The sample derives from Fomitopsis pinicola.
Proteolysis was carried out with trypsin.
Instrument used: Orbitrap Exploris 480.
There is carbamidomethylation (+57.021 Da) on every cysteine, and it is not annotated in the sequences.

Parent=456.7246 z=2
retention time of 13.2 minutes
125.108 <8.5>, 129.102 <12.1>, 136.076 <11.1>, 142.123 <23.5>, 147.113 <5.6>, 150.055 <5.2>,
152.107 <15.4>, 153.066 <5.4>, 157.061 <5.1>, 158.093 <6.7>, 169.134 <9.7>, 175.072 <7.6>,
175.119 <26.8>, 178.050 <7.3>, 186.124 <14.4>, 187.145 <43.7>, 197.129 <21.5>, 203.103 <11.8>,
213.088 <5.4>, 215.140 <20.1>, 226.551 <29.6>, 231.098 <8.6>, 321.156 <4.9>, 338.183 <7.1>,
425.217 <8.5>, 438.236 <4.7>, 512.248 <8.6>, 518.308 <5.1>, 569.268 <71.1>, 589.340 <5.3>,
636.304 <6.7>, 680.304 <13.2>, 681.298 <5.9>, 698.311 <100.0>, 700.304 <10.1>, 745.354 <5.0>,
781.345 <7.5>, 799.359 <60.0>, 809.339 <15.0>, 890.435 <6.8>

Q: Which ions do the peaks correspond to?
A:
Y immonium	136.076
internal-SS-H2O	157.061
y_1-NH3	158.093
internal-SS	175.072
y_1	175.119
a_2	187.145
b_2-H2O	197.129
internal-TE-CO	203.103
internal-TE-H2O	213.088
b_2	215.140
internal-TE	231.098
y_2-NH3	321.156
y_2	338.183
y_3	425.217
y_4	512.248
y_5	569.268
y_6-H2O	680.304
y_6	698.311
y_7-H2O	781.345
y_7	799.359

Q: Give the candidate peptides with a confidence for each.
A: LTEGSSYR
Estimated confidence: secure, 99%

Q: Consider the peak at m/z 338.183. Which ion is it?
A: The ion y_2 accounts for m/z 338.183: the last 2 residues (YR), charge 1+.

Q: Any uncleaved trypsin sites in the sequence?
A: Count: 0.

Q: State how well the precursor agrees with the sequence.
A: From the calculated m/z, 456.7247, an error of -0.2 ppm follows.

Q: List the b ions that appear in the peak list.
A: b2.